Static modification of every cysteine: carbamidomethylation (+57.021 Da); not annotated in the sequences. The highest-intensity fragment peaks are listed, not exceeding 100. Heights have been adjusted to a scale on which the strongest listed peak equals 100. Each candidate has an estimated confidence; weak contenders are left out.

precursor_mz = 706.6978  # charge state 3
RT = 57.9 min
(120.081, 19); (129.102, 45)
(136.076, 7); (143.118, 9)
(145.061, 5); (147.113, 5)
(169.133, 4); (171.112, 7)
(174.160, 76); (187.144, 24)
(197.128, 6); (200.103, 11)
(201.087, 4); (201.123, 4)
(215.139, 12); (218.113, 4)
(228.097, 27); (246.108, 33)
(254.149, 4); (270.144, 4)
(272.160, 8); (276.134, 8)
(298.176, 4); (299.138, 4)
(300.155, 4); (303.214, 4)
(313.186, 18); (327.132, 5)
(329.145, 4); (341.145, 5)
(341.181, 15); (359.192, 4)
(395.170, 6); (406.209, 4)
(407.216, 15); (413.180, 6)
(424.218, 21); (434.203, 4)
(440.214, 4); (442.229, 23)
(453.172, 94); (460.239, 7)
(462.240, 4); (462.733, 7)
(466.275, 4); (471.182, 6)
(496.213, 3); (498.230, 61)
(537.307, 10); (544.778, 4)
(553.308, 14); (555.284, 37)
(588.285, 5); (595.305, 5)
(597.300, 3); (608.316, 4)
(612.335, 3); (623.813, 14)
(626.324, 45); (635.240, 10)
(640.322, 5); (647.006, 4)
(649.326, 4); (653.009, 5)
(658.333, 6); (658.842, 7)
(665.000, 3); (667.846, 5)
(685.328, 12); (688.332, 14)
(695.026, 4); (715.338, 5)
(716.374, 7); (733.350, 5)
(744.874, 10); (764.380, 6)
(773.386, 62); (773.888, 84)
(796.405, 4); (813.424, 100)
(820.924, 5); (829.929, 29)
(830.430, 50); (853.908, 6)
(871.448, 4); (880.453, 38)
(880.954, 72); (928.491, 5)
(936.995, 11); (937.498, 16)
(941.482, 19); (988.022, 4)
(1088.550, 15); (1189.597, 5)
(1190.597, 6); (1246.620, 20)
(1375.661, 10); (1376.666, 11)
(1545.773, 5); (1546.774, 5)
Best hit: SGTLTIGLEGTFQPYSYRK
Assignment confidence: 99%
Modified residues: none
Precursor error: -3.7 ppm
Explained intensity: 59%
Cleavages seen: 17 of 18
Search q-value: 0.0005
Residues the ladder does not order: S1-G2
Ions assigned:
120.081	F immonium
129.102	y1-H2O
136.076	Y immonium
145.061	b2
147.113	y1
218.113	a3
228.097	b3-H2O
246.108	b3
254.149	internal-GTL-H2O
272.160	internal-GTL
300.155	internal-GLE
303.214	y2
341.181	b4-H2O
359.192	b4
407.216	y6²⁺
434.203	internal-GTFQ
442.229	b5-H2O
460.239	b5
462.240	y7-H2O²⁺
462.733	y7-NH3²⁺
466.275	y3
544.778	y8²⁺
553.308	y4
595.305	y9²⁺
612.335	b7-H2O
623.813	y10²⁺
688.332	y11²⁺
716.374	y5
744.874	y12²⁺
764.380	y13-H2O²⁺
773.386	y13²⁺
773.888	y13²⁺+i
813.424	y6
820.924	y14-H2O²⁺
829.929	y14²⁺
830.430	y14²⁺+i
871.448	y15-H2O²⁺
880.453	y15²⁺
880.954	y15²⁺+i
936.995	y16²⁺
937.498	y16²⁺+i
941.482	y7
1088.550	y8
1189.597	y9
1190.597	y9+i
1246.620	y10
1375.661	y11
1376.666	y11+i
1545.773	y13
1546.774	y13+i

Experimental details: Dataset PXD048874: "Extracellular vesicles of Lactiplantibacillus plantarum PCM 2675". Recorded for this sample: organism: Lactiplantibacillus plantarum; strain: PCM 2675; material: extracellular vesicles; medium: MRS agar. Peptides were generated by digestion with trypsin. MS used: Q Exactive HF.